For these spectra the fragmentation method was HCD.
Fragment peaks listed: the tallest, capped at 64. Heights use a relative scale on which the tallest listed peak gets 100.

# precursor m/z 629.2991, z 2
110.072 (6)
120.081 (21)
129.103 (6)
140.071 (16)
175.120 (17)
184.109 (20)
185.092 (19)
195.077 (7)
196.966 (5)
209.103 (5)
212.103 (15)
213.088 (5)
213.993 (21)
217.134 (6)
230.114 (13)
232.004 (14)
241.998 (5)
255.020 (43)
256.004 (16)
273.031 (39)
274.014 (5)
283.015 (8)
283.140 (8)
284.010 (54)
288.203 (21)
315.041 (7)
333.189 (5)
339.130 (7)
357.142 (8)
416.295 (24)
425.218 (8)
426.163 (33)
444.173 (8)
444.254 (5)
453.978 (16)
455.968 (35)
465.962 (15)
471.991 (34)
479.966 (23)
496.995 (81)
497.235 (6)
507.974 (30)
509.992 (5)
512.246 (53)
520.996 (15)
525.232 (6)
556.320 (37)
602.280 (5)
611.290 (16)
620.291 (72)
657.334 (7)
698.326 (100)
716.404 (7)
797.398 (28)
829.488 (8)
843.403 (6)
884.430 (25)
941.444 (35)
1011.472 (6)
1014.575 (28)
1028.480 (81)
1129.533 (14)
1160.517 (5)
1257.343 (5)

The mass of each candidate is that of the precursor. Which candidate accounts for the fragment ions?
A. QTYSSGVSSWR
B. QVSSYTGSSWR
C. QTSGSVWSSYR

Answer: C (QTSGSVWSSYR).

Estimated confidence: 0.99
Peak identities:
175.120	y1
425.218	y3
512.246	y4
698.326	y5
797.398	y6
884.430	y7
941.444	y8
1028.480	y9
1129.533	y10
230.114	b2
212.103	b2-18
213.088	b2-17
357.142	b4-17
444.173	b5-17
620.291	parent-18^2